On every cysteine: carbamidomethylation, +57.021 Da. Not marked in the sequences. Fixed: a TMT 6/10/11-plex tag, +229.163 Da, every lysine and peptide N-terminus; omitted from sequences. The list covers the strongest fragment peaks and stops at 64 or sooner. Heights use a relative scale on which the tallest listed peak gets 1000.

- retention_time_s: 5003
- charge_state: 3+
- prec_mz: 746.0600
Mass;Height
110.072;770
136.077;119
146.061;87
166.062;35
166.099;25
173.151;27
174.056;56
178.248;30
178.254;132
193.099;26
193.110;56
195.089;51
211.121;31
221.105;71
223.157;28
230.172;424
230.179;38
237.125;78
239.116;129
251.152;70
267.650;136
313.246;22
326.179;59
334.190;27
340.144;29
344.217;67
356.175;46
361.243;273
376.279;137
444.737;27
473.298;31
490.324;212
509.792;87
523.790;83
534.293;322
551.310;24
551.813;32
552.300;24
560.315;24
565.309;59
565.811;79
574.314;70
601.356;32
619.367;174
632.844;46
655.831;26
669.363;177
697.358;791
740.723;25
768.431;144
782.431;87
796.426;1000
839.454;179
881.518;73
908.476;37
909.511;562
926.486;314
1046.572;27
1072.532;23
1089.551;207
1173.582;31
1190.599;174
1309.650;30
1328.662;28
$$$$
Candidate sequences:
1) NW(+3.99)YVIHTYSGYENK (0.90)
Mods: oxidation to kynurenine on W2; Theoretical neutral mass: 2235.1366 Da; Mass error: +9.6 ppm; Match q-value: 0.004; Source protein: Transcription termination/antitermination protein NusG (nusG, B8G1U9); Protein positions: 4-17; Measured neutral mass: 2235.158 Da; Stretches of unproven order: none
Identified fragments: 796.426 = b4; 697.358 = b3; 110.072 = immonium H; 909.511 = b5; 230.172 = intact tag; 534.293 = b2; 926.486 = y6; 490.324 = y2; 1089.551 = y7; 839.454 = y5; 669.363 = a3; 619.367 = y3; 1190.599 = y8; 768.431 = a4; 376.279 = y1; 239.116 = int. HT; 136.077 = immonium Y; 782.431 = y4; 523.790 = b6^2; 565.811 = b7-18^2 iso1; 881.518 = a5; 221.105 = int. HT-18; 251.152 = int. IH; 574.314 = b7^2; 344.217 = b1; 565.309 = b7-18^2; 908.476 = y6-18; 601.356 = y3-18; 473.298 = y2-17; 211.121 = int. HT-28; 1173.582 = y8-17; 1309.650 = y9-18; 223.157 = int. IH-28; 1046.572 = b6; 1072.532 = y7-17

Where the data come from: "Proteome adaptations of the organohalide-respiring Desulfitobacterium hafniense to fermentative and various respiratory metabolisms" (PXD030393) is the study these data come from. Material from Desulfitobacterium hafniense DCB-2 was analysed. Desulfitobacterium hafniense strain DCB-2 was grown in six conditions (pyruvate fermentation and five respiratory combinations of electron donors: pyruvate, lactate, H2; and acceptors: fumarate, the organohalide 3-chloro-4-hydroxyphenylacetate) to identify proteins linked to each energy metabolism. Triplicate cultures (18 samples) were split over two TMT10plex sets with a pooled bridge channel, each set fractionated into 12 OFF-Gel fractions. The sample: strain: DCB-2; material: cells; extract: OFF-Gel peptide fraction; fraction: 09. Proteins were proteolysed with trypsin. The instrument in this experiment was Orbitrap Fusion Lumos; ions were fragmented by HCD.